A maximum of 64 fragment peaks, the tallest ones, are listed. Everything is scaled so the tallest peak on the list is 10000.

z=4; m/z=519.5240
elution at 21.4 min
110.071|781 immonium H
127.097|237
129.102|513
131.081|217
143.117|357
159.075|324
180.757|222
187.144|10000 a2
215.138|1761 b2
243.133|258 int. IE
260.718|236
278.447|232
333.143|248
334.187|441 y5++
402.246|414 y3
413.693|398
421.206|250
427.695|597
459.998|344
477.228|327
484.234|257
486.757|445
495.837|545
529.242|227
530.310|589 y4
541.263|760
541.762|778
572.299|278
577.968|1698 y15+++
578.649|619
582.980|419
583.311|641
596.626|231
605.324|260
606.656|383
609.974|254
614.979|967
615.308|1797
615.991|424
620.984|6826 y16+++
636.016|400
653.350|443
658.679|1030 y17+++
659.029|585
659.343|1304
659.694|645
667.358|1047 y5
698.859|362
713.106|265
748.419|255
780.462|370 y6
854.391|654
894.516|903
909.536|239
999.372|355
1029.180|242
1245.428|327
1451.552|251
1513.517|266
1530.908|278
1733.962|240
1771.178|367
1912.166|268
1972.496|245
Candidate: TIEGSGRTEHINIHQLRN 90%
Modified residues: none; Elemental formula: C86H143N31O29; Monoisotopic mass: 2074.0668 Da; Precursor mass error: +0.0 ppm; Intensity explained: 53%; Bonds covered: 7 of 17; Taxon: Homo sapiens; Measured neutral mass: 2074.067 Da; Order taken from the database: G4-N12, L16-N18

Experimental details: Sample source (organism): Homo sapiens. Precursor fragmentation: HCD.